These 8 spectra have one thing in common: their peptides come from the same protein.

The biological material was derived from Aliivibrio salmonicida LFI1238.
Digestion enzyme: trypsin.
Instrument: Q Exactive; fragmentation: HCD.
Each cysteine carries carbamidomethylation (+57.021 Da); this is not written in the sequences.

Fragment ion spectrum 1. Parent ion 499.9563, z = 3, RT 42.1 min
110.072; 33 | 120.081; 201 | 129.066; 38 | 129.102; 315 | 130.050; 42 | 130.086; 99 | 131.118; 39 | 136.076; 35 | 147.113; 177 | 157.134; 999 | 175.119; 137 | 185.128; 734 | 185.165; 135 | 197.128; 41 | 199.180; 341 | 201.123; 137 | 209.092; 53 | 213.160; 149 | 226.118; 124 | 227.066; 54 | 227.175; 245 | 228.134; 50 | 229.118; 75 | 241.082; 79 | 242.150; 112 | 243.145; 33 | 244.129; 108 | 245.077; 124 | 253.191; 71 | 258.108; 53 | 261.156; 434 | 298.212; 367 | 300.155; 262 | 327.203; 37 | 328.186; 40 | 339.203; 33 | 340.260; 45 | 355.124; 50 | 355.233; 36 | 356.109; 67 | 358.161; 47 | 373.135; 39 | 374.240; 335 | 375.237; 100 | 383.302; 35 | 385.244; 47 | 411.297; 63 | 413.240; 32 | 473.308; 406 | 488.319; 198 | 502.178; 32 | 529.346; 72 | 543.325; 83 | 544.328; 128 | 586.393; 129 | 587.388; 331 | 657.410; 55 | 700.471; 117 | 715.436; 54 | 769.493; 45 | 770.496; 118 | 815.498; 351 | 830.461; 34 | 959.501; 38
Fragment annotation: {"y1+": 147.11, "y2+": 261.16, "y3+": 374.24, "y4+": 473.31, "y5+": 586.39, "y6+": 715.44, "y7+": 830.46, "y8+": 959.50, "b2+": 185.13, "b3+": 298.21, "b4+": 411.30, "y1-H2O+": 129.10, "y1-NH3+": 130.09, "y2-H2O+": 243.15, "y2-NH3+": 244.13, "a2+": 157.13, "a4+": 383.30, "int IV-CO": 185.17, "int LL-CO": 199.18, "int IV": 213.16, "int ED-H2O": 227.07, "int LL": 227.18, "int LN": 228.13, "int LQ": 242.15, "int ED": 245.08, "int QE": 258.11, "int VLN": 327.20, "int LLL": 340.26, "int QED-H2O": 355.12, "int LLQ": 355.23, "int DEI": 358.16, "int QED": 373.14, "int QEDE": 502.18}
Top hit: ALLLQEDEIVLNK
How sure: 99%

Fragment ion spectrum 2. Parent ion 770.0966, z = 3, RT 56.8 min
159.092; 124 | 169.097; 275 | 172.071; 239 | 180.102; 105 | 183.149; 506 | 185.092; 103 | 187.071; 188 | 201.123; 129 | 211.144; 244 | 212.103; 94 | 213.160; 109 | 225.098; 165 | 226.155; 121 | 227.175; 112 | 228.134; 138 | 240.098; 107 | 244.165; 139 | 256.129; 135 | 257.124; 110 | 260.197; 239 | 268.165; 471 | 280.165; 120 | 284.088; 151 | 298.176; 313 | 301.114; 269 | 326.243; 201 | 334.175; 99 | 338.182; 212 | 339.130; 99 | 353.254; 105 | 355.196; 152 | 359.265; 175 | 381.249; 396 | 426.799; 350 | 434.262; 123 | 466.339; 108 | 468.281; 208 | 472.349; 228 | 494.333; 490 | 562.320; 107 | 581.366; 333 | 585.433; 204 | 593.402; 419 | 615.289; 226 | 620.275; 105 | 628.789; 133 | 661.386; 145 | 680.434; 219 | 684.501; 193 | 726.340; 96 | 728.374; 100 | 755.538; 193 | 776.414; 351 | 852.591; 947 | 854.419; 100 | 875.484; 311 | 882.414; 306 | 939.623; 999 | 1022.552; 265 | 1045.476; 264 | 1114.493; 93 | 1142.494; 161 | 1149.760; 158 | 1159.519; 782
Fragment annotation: {"y2+": 260.20, "y3+": 359.27, "y4+": 472.35, "y5+": 585.43, "y6+": 684.50, "y7+": 755.54, "y8+": 852.59, "y8++": 426.80, "y9+": 939.62, "y11+": 1149.76, "b2+": 172.07, "b3+": 301.11, "b8+": 882.41, "b9+": 1045.48, "b10+": 1159.52, "b11++": 628.79, "b3-NH3+": 284.09, "b10-NH3+": 1142.49, "b11-NH3++": 620.28, "a8+": 854.42, "int PA": 169.10, "int PL-CO": 183.15, "int SP": 185.09, "int IS": 201.12, "int PL": 211.14, "int NP": 212.10, "int VL": 213.16, "int SH": 225.10, "int LL": 227.18, "int SPA": 256.13, "int PAV": 268.17, "int PLS-H2O": 280.17, "int PLS": 298.18, "int VLL": 326.24, "int ISH": 338.18, "int SPAV": 355.20, "int PAVL": 381.25, "int PAVLL": 494.33, "int PAVLLV": 593.40}
Top hit: GNEMISHLYNPLSPAVLLVIK
How sure: 99%

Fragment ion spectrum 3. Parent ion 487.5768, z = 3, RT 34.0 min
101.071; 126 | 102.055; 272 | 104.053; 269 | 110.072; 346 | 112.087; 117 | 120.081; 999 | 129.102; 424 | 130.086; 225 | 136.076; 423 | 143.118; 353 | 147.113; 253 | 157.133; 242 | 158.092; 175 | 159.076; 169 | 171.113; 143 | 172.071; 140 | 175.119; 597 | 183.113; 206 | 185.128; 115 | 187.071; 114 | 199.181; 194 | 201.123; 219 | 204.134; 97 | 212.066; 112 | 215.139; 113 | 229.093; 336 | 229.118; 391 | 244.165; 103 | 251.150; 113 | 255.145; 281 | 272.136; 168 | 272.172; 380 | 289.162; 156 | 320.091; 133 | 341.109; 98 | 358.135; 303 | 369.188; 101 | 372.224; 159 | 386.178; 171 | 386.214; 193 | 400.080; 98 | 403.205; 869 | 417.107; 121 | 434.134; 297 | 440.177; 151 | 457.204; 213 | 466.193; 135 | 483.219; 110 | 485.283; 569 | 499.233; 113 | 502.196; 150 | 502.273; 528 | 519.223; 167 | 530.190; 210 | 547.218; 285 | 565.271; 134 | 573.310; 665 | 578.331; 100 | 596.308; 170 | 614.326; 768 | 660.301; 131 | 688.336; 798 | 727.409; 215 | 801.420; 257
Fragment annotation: {"y1+": 175.12, "y2+": 289.16, "y3+": 403.21, "y4+": 502.27, "y5+": 573.31, "y6+": 688.34, "y7+": 801.42, "b2+": 172.07, "b4+": 434.13, "b5+": 547.22, "b6+": 660.30, "y1-NH3+": 158.09, "y2-NH3+": 272.14, "y3-NH3+": 386.18, "b4-NH3+": 417.11, "b5-CH4SO+": 483.22, "b5-NH3+": 530.19, "a5+": 519.22, "int GDM[+15.9949]": 320.09, "imm(M)": 104.05, "imm(R-NH3)": 112.09}
Top hit: NGDM[+15.9949]LILDAVNNR
How sure: 99%
Another precursor seems to contribute: NNEVYLIEVNPR (3+, m/z 487.26): b2+ 229.09, y2+ 272.17, b3+ 358.14, y3+ 386.21, b4+ 457.20, y4+ 485.28, y5+ 614.33, y6+ 727.41

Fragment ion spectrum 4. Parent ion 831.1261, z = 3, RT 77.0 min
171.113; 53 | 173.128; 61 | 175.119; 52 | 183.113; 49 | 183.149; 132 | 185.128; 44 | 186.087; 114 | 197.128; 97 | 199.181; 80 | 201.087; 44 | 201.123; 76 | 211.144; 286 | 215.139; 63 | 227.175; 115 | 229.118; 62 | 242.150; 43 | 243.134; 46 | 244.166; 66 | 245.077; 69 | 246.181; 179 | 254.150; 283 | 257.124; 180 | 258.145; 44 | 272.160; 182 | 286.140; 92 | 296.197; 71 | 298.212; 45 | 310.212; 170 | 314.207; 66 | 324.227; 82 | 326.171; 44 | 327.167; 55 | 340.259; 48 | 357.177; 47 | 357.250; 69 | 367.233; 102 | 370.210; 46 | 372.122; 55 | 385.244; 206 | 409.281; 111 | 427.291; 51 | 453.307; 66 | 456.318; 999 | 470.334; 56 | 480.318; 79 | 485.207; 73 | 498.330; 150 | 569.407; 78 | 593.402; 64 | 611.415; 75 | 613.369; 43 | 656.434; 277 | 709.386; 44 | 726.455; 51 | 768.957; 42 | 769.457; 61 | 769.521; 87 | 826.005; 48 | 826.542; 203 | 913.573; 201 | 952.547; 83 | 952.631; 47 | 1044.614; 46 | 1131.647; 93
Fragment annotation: {"y2+": 246.18, "y4+": 456.32, "y5+": 569.41, "y6+": 656.43, "y7+": 769.52, "y8+": 826.54, "y9+": 913.57, "y10+": 1044.61, "y11+": 1131.65, "b3+": 272.16, "b4+": 385.24, "b5+": 498.33, "b6+": 611.42, "b3-H2O+": 254.15, "b4-H2O+": 367.23, "b5-H2O+": 480.32, "b6-H2O+": 593.40, "a3+": 244.17, "a4+": 357.25, "a5+": 470.33, "int LG": 171.11, "int SL-CO": 173.13, "int SL-H2O": 183.11, "int IP-CO": 183.15, "int LL-CO": 199.18, "int SL": 201.12, "int IP": 211.14, "int LL": 227.18, "int LD": 229.12, "int DE": 245.08, "int SGI": 258.15, "int GLD": 286.14, "int SLL-H2O": 296.20, "int PLV": 310.21, "int SLL": 314.21, "int IPL": 324.23, "int LLL": 340.26, "int SLLL": 427.29}
Top hit: ASLLLLGMGLDEFSMSGISIPLVK
How sure: 99%

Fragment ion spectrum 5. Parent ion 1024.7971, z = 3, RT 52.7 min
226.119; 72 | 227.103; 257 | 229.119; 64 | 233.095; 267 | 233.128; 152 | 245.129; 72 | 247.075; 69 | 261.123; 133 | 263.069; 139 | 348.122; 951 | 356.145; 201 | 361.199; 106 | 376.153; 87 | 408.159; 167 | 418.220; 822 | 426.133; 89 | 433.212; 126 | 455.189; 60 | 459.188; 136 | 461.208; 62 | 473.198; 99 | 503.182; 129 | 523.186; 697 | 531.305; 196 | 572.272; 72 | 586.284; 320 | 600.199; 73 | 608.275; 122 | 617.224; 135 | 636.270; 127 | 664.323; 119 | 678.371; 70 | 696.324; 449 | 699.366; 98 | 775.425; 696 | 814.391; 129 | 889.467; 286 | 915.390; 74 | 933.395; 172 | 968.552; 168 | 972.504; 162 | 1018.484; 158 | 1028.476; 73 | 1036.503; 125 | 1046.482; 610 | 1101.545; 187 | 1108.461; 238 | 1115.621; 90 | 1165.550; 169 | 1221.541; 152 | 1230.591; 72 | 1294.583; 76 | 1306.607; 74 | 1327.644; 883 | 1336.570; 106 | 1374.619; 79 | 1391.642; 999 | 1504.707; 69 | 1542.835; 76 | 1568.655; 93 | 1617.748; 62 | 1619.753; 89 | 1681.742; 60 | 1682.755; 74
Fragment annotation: {"y2+": 361.20, "y3+": 418.22, "y4+": 531.31, "y5+": 678.37, "y6+": 775.43, "y7+": 889.47, "y8+": 1036.50, "y9+": 1165.55, "y10+": 1294.58, "y11+": 1391.64, "y11++": 696.32, "y13+": 1619.75, "b2+": 233.10, "b3+": 348.12, "b4+": 461.21, "b9+": 933.40, "b10+": 1046.48, "b11++": 572.27, "b12+": 1306.61, "b14+": 1568.66, "b15+": 1681.74, "y8-CH4SO+": 972.50, "y9-CH4SO+": 1101.55, "y10-CH4SO+": 1230.59, "y11-CH4SO+": 1327.64, "y11-NH3+": 1374.62, "y11-CH4SO++": 664.32, "b9-H2O+": 915.39, "b10-H2O+": 1028.48, "b15-CH4SO+": 1617.75, "a4+": 433.21, "a10+": 1018.48, "int PE": 227.10, "int DI": 229.12, "int PY-CO": 233.13, "int PF": 245.13, "int MD": 247.08, "int PY": 261.12, "int M[+15.9949]D": 263.07, "int PEE": 356.15, "int M[+15.9949]DL": 376.15, "int PYM[+15.9949]": 408.16, "int YM[+15.9949]D": 426.13, "int PEEM[+15.9949]": 503.18, "int PYM[+15.9949]D": 523.19, "int PEEM[+15.9949]N": 617.22, "int PYM[+15.9949]DL": 636.27, "b15+ iso1": 1682.76}
Top hit: TMDIGGDKDLPYM[+15.9949]DLPEEM[+15.9949]NPFLGWR
How sure: 99%

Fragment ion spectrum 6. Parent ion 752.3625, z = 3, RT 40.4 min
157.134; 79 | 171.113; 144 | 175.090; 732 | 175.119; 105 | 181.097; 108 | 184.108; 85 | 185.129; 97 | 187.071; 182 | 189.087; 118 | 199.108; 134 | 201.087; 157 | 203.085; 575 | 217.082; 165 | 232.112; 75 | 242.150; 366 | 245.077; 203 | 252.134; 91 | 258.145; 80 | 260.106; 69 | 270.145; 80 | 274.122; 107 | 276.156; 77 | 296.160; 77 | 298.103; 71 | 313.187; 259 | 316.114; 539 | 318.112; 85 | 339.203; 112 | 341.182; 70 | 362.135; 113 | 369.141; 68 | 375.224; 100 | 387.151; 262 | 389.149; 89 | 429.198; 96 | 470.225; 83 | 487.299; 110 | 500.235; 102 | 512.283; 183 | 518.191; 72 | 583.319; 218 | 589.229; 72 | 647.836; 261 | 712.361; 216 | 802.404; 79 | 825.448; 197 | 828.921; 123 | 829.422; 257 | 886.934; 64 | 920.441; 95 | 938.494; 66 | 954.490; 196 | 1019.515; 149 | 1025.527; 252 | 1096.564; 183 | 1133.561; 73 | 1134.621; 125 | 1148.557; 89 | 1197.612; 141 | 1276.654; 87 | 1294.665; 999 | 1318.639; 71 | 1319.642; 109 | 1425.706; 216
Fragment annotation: {"y2+": 276.16, "y3+": 375.22, "y4+": 512.28, "y5+": 583.32, "y6+": 712.36, "y7+": 825.45, "y8+": 954.49, "y9+": 1025.53, "y10+": 1096.56, "y11+": 1197.61, "y12+": 1294.67, "y12++": 647.84, "y13+": 1425.71, "b2+": 203.09, "b3+": 274.12, "b4+": 389.15, "b5+": 518.19, "b6+": 589.23, "y2-H2O+": 258.15, "y12-H2O+": 1276.65, "a2+": 175.09, "int AL-CO": 157.13, "int PT-CO": 171.11, "int PT-H2O": 181.10, "int AL": 185.13, "int AD": 187.07, "int PT": 199.11, "int EA": 201.09, "int DE-CO": 217.08, "int QM-CO": 232.11, "int LQ": 242.15, "int DE": 245.08, "int PTA-H2O": 252.13, "int QM": 260.11, "int PTA": 270.15, "int ADE-H2O": 298.10, "int ALQ": 313.19, "int ADE": 316.11, "int MAD": 318.11, "int PTAA": 341.18, "int ADEA": 387.15, "int DEAL": 429.20, "int PTAAE": 470.23}
Top hit: AMADEALQMPTAAEIEAHVEK
How sure: 99%

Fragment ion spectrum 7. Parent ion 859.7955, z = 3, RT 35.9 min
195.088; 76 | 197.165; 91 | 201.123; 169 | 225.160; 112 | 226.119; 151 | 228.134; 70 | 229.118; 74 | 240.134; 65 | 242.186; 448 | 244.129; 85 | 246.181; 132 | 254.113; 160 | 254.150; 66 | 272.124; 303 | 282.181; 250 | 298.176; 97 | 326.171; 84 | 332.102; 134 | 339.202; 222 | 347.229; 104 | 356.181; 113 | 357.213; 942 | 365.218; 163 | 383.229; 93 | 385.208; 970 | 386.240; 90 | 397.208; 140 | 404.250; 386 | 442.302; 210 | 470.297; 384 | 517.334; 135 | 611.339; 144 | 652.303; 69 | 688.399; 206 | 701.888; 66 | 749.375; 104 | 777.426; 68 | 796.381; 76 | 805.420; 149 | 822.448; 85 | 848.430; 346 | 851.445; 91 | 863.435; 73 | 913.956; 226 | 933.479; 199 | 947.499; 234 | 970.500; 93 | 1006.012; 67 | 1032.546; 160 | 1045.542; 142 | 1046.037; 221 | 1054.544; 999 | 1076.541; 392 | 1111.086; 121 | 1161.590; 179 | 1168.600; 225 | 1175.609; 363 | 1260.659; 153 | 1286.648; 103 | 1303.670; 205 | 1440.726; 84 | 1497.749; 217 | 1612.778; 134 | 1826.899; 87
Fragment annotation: {"y2+": 246.18, "y3+": 347.23, "y4+": 404.25, "y5+": 517.33, "y7+": 688.40, "y8+": 848.43, "y9+": 947.50, "y10+": 1076.54, "y11+": 1175.61, "y12+": 1303.67, "y13+": 1440.73, "y14+": 1497.75, "y14++": 749.38, "y15+": 1612.78, "y16++": 863.44, "y17+": 1826.90, "y17++": 913.96, "y18++": 970.50, "y19++": 1006.01, "y20++": 1054.54, "y21++": 1111.09, "y22++": 1168.60, "b2+": 242.19, "b3+": 357.21, "b4+": 470.30, "b13++": 701.89, "y4-H2O+": 386.24, "y12-NH3+": 1286.65, "y20-H2O++": 1045.54, "y20-NH3++": 1046.04, "b2-NH3+": 225.16, "b3-H2O+": 339.20, "a4+": 442.30, "int GH": 195.09, "int TV": 201.12, "int QV": 228.13, "int DL": 229.12, "int KD": 244.13, "int LPA": 282.18, "int DLP": 326.17, "int CGN": 332.10, "int PAIT": 383.23, "int DLPA": 397.21, "int PAITLD": 611.34}
Top hit: LKDLPAITLDGHQVEVCGNIGTVK
How sure: 99%

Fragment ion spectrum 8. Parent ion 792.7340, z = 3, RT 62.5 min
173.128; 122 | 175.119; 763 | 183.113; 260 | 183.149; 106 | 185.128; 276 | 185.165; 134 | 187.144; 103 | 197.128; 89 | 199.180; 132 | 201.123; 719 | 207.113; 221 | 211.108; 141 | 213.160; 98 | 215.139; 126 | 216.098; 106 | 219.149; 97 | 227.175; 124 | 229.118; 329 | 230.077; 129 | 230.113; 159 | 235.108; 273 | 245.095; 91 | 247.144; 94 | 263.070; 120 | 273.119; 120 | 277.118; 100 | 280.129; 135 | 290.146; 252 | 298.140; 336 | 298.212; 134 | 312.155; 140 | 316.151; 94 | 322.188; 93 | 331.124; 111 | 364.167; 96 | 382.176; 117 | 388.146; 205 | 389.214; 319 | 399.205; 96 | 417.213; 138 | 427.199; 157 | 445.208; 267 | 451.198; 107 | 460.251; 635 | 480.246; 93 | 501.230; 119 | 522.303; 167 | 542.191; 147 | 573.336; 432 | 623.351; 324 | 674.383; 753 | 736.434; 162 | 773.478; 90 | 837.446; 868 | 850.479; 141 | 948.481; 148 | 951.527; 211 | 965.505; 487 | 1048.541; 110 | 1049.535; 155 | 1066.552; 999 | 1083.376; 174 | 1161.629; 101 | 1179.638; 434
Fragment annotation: {"y1+": 175.12, "y2+": 290.15, "y3+": 389.21, "y4+": 460.25, "y5+": 573.34, "y6+": 674.38, "y7+": 837.45, "y8+": 965.51, "y9+": 1066.55, "y10+": 1179.64, "b2+": 229.12, "b3+": 316.15, "y2-NH3+": 273.12, "y8-NH3+": 948.48, "y9-H2O+": 1048.54, "y9-NH3+": 1049.54, "y10-H2O+": 1161.63, "b2-H2O+": 211.11, "b3-H2O+": 298.14, "b4-H2O+": 445.21, "a2+": 201.12, "int LA": 185.13, "int LT-CO": 187.14, "int LT-H2O": 197.13, "int SF-CO": 207.11, "int LT": 215.14, "int TN": 216.10, "int ND": 230.08, "int TQ": 230.11, "int SF": 235.11, "int TND": 331.12, "int SFF-H2O": 364.17, "int SFF": 382.18, "int GTND": 388.15}
Top hit: EVSFFSIGTNDLTQYTLAVDR
How sure: 90%
Another precursor seems to contribute: M[+15.9949]KDDEWM[+15.9949]DILDTNLTSIFR (3+, m/z 792.37): y2+ 322.19, y4+ 522.30, y5+ 623.35, y6+ 736.43, y7+ 850.48, y8+ 951.53, b8+ 1083.38

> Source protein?
Phosphoenolpyruvate-protein phosphotransferase (ptsI, B6EJR1).

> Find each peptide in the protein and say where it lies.
ALLLQEDEIVLNK (16-28), NGDMLILDAVNNR (214-226), LKDLPAITLDGHQVEVCGNIGTVK (256-279), TMDIGGDKDLPYMDLPEEMNPFLGWR (333-358), EVSFFSIGTNDLTQYTLAVDR (445-465), GNEMISHLYNPLSPAVLLVIK (466-486), ASLLLLGMGLDEFSMSGISIPLVK (511-534), AMADEALQMPTAAEIEAHVEK (547-567).

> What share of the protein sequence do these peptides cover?
28%, that is 163 of 574 residues.